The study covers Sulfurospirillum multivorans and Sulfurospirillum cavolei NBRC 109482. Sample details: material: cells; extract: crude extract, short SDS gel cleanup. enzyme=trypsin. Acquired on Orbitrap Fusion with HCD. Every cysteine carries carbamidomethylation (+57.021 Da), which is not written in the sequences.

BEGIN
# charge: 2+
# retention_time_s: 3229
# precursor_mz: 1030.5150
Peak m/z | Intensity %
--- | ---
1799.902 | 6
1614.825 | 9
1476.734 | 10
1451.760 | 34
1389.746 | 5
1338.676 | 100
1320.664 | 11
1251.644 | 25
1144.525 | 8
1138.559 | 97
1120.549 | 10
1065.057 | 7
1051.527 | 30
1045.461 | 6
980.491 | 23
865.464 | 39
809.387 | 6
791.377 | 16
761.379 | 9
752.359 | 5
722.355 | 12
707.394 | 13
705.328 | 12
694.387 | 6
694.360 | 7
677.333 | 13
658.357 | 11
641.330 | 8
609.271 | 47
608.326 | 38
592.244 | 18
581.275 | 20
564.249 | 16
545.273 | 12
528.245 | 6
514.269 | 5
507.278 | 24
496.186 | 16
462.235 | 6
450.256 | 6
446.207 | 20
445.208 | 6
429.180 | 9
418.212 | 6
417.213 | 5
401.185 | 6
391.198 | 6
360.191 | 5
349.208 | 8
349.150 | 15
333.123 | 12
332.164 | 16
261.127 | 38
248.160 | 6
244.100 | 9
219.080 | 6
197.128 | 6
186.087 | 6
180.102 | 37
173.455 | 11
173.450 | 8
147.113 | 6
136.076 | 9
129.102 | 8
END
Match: LM(ox)ANYISISADGTVTGTTTK 99%
Calculated mass: 2059.0143 Da
Mass error: +0.5 ppm
Bonds covered: 17 of 19
Protein: Outer membrane porin (SMUL_0627, A0AA86ALN7)
Protein positions: 367-386
Taxon: Sulfurospirillum multivorans
Measured neutral mass: 2059.015 Da
Order not shown by the fragments: L1-M2, G12-T13
Assigned peaks: 129.102 = y1-H2O | 136.076 = immonium Y | 147.113 = y1 | 186.087 = int AN | 197.128 = b2-CH4SO | 219.080 = int M(ox)A | 248.160 = y2 | 261.127 = b2 | 332.164 = b3 | 333.123 = int M(ox)AN | 349.150 = int ANY | 349.208 = y3 | 391.198 = int NYI | 418.212 = a4 | 429.180 = b4-NH3 | 446.207 = b4 | 450.256 = y4 | 462.235 = int ANYI | 496.186 = int M(ox)ANY | 507.278 = y5 | 545.273 = b5-CH4SO | 581.275 = a5 | 592.244 = b5-NH3 | 608.326 = y6 | 609.271 = b5 | 658.357 = b6-CH4SO | 694.360 = a6 | 705.328 = b6-NH3 | 707.394 = y7 | 722.355 = b6 | 791.377 = b7-H2O | 809.387 = b7 | 865.464 = y9 | 980.491 = y10 | 1051.527 = y11 | 1120.549 = y12-H2O | 1138.559 = y12 | 1251.644 = y13 | 1320.664 = y14-H2O | 1338.676 = y14 | 1451.760 = y15 | 1614.825 = y16 | 1799.902 = y18